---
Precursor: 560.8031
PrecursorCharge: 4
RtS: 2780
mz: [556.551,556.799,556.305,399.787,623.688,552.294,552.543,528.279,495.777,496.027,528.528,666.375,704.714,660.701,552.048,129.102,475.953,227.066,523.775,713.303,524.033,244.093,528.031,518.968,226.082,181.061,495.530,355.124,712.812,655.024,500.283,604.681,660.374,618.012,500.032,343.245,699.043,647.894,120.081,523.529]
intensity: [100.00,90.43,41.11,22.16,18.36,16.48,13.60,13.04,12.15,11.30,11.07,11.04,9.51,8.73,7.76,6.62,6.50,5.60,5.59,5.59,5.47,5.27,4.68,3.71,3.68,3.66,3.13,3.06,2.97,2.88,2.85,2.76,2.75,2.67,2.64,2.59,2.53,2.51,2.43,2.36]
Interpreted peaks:
y(5)++ 343.245
y(6)++ +L 399.787
y(11)+++ 475.953
y(12)+++ +E 518.968
y(14)+++ +EK 604.681
y(15)+++ +G 623.688
y(16)+++ +Q 666.375
y(16)++++ 500.032
y(17)+++ +D 704.714
b(2)+ +QD 244.093
y(10)-NH3++ 647.894
b(2)-H2O+ 226.082
b(2)-NH3+ 227.066
b(3)-NH3+ 355.124
b(12)-H2O++ 712.812
b(12)-NH3++ 713.303
p-H2O++++ 556.305
p-NH3++++ 556.551
y(16)++++ M+1 500.283
p-NH3++++ M+1 556.799
Suggested sequence: QDQGEKENPMRELRIRKL
Confidence: 90%
PTMs: none
Formula: C93H162N32O30S
Precursor mass error: -1.0 ppm
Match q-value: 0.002
From protein: Large ribosomal subunit protein uL5 (RPL11, P62913)
Protein's organism: Homo sapiens
Neutral mass: 2239.183 Da

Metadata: Species listed for the study: Escherichia coli and Homo sapiens. Sample details: strain: A549; material: cells. Take into account that no protease digestion was applied to these peptides. Instrument: Orbitrap Exploris 480; fragmentation: HCD.